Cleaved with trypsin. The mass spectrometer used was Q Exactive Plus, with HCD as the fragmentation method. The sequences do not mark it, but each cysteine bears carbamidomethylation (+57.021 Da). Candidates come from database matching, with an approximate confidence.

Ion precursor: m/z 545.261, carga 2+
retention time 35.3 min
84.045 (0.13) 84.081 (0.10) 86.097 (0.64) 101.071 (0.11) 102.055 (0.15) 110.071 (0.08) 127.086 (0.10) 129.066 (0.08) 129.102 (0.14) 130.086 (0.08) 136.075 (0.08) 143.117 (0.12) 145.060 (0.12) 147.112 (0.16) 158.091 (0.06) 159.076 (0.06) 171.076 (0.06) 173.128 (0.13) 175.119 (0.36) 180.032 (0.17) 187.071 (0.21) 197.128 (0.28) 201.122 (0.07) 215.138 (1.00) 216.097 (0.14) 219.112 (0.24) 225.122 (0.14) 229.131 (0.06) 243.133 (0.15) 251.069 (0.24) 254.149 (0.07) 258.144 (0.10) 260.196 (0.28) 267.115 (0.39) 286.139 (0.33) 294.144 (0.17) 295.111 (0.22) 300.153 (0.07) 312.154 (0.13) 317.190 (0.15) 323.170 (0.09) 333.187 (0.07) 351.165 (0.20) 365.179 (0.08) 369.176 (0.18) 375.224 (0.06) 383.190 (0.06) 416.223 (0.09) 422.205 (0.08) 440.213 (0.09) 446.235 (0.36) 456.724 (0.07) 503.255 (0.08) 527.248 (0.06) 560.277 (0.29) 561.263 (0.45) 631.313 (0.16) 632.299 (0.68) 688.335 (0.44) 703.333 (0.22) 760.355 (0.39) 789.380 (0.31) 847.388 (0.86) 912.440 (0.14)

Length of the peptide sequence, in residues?
11 residues.

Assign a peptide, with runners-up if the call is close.
- ELSGAADEAAR, firm

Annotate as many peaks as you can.
imm. E-H2O 84.045; imm. L/I 86.097; int GA-CO 101.071; a1 102.055; int GA 129.066; int SG 145.060; y1-NH3 158.091; int AD-CO 159.076; int LS-CO 173.128; y1 175.119; int AD 187.071; int LS 201.122; a2 215.138; int SGA 216.097; b2-H2O 225.122; y2-NH3 229.131; b2 243.133; int LSG 258.144; b3-H2O 312.154; y3 317.190; b4-H2O 369.176; b5-H2O 440.213; y4 446.235; y5 561.263; y6 632.299; y7 703.333; y8 760.355; y9 847.388

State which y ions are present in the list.
y1, y3, y4, y5, y6, y7, y8 and y9.

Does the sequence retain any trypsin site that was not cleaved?
No, none.